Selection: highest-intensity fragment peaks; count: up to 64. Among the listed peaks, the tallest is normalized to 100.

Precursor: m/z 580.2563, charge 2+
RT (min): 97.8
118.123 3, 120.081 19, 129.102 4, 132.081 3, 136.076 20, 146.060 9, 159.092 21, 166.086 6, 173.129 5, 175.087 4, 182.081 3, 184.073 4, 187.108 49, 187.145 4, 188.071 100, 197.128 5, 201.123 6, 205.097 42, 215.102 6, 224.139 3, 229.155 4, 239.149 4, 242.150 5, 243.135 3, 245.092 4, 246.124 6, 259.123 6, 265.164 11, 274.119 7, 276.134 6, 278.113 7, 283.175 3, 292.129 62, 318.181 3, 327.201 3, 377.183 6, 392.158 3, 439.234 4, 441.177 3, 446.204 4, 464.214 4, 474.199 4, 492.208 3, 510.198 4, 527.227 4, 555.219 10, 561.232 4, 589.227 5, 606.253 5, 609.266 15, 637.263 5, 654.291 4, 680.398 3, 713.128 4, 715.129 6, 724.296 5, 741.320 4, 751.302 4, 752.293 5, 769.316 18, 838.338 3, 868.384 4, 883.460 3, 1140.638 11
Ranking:
#1 DVGGYNYVSW (secure, 99%)
Elemental formula: C54H70N12O17
Monoisotopic mass: 1158.4982 Da
Explained intensity: 47%
Backbone bonds with an ion: 6 of 9
Annotation: [(136.076, "immonium Y"), (159.092, "immonium W"), (187.108, "a2"), (205.097, "y1"), (215.102, "b2"), (274.119, "y2-H2O"), (278.113, "internal-YN"), (292.129, "y2"), (377.183, "internal-NYV"), (392.158, "internal-GGYN"), (441.177, "internal-YNY"), (464.214, "a5"), (474.199, "b5-H2O"), (492.208, "b5"), (589.227, "b6-NH3"), (606.253, "b6"), (741.320, "a7"), (751.302, "b7-H2O"), (752.293, "b7-NH3"), (769.316, "b7"), (868.384, "b8")]

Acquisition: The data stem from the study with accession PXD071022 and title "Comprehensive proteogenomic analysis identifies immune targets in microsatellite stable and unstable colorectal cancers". Sample from Homo sapiens. The sample: material: primary tumor tissue (large intestine); clinical group: colorectal adenocarcinoma; extract: HLA class I peptides (W6/32 immunoprecipitation). These peptides were analyzed without prior protease digestion. Instrument for these spectra: Orbitrap Ascend.